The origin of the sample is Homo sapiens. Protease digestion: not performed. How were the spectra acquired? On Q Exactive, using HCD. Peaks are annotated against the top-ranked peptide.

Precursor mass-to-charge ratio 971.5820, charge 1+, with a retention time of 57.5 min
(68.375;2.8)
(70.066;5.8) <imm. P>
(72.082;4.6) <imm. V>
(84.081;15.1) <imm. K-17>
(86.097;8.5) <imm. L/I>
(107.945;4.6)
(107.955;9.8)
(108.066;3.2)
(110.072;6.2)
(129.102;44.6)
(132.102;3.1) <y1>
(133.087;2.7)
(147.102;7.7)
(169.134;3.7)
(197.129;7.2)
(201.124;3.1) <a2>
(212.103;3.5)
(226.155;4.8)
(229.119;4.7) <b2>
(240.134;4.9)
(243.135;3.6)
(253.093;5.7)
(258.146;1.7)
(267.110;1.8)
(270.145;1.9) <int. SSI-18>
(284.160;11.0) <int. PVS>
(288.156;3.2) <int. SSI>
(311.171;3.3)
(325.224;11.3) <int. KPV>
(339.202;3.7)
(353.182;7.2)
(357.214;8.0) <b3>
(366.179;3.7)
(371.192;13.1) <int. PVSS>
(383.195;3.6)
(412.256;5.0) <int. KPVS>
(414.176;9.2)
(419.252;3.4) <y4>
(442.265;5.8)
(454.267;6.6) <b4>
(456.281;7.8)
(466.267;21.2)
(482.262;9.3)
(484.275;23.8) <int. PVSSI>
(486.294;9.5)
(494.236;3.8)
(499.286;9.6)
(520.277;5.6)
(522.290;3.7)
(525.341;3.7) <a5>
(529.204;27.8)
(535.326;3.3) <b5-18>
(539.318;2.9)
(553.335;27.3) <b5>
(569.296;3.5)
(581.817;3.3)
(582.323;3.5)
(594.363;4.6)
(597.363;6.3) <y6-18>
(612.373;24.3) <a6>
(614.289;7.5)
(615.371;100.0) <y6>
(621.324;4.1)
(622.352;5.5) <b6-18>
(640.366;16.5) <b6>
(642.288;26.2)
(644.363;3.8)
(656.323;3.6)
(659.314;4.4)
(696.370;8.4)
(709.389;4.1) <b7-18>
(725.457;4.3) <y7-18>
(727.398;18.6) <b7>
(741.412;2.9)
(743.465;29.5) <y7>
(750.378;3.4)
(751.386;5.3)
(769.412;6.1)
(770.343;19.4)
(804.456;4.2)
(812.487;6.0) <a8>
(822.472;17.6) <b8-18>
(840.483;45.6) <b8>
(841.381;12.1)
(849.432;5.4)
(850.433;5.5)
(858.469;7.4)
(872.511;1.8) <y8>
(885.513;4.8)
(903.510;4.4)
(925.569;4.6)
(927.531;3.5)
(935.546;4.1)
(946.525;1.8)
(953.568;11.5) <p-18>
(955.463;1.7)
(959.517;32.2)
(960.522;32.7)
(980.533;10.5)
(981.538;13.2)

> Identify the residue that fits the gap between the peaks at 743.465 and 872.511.
The interval measures 129.046 and matches glutamate (E), residue mass 129.043.

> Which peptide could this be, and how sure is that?
* VEKPVSSIL (near certain, 99%)

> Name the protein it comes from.
Ena/VASP-like protein (EVL, Q9UI08), residues 332 to 340.